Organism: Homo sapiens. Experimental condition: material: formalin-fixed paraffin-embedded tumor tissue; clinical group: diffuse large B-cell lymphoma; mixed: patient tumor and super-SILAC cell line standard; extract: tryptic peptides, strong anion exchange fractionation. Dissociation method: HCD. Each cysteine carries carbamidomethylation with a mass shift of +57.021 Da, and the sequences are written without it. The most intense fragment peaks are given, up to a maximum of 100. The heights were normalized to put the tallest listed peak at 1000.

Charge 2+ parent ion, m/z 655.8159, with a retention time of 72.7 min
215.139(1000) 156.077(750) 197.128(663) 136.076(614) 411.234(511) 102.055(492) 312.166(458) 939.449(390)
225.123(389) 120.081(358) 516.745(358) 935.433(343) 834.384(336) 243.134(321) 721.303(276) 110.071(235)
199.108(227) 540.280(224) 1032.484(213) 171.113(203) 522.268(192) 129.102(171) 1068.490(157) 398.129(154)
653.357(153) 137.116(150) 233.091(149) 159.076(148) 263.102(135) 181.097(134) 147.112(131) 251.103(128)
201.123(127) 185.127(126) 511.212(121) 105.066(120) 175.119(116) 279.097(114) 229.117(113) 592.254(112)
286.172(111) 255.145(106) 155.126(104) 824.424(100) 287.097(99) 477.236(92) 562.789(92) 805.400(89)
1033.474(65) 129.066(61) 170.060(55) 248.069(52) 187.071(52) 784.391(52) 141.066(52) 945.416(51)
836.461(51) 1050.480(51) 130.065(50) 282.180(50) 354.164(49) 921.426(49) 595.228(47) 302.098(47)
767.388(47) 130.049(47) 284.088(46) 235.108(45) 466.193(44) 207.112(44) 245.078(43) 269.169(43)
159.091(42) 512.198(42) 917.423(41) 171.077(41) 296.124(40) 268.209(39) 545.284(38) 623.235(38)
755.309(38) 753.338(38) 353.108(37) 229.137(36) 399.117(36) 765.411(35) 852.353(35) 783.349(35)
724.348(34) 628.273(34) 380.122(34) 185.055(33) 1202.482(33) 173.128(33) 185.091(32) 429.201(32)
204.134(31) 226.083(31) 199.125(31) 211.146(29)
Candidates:
1. ELEN[Deamidated]GNLEVGVH	99%
Mods: deamidation on N4 | Molecular formula: C55H87N15O22 | Monoisotopic mass: 1309.6150 Da | Precursor error: +1.7 ppm | Explained intensity: 43% | Backbone bonds with an ion: 9 of 11 | Protein: Exosome complex exonuclease RRP44 (DIS3, Q9Y2L1) | Protein positions: 494-505 | Neutral mass: 1309.617 Da | Residues the ladder does not order: E1-L2, G5-N6
Interpreted peaks:
* 102.055 = a1
* 110.071 = Imm-H
* 156.077 = y1
* 201.123 = internal EV-CO
* 215.139 = a2
* 225.123 = b2-H2O
* 229.117 = internal EV
* 243.134 = b2
* 245.078 = internal EN[Deamidated]
* 255.145 = y2
* 284.088 = internal EN[Deamidated]G-H2O
* 287.097 = internal N[Deamidated]GN
* 302.098 = internal EN[Deamidated]G
* 312.166 = y3
* 354.164 = b3-H2O
* 411.234 = y4
* 522.268 = y5-H2O
* 540.280 = y5
* 653.357 = y6
* 753.338 = b7-H2O
* 824.424 = y8
* 939.449 = y9
* 1050.480 = y10-H2O
* 1068.490 = y10